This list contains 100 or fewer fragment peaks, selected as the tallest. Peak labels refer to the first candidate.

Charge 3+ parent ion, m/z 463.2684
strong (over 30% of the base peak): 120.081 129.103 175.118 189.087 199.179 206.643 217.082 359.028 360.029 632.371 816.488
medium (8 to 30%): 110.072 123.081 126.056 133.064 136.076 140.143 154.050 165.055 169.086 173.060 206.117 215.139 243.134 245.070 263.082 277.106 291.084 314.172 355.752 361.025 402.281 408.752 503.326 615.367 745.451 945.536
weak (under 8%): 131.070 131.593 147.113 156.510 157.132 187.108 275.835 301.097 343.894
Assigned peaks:
175.118,y1 +R
402.281,y3 +VK
503.326,y4 +T
632.371,y5 +E
745.451,y6 +I
816.488,y7 +A
408.752,y7²⁺
945.536,y8 +E
217.082,b2 +SE
189.087,a2
314.172,LEA internal
Best candidate: SEILEAIETVKR
P(correct): 90%
Molecular formula: C60H106N16O21 | Calculated monoisotopic mass: 1386.7718 Da | Protein match: Methanol dehydrogenase regulatory protein (PF0405, Q8U3Q1) | Residues: 202-213 | Organism: Pyrococcus furiosus

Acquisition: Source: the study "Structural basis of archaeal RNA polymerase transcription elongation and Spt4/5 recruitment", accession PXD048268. Sample source (organism): Pyrococcus furiosus. Recorded for this sample: strain: HisOnly; material: His-tag affinity eluate from cell lysate; genotype: plasmid expressing 6xHis-tag only; treatment: pulldown bait: His-tag only (control); time: 12 hours growth; medium: half-strength SME with yeast extract, peptone, pyruvate; setting: 95 °C, anaerobic. Digested with trypsin. The mass spectrometer was Q Exactive HF.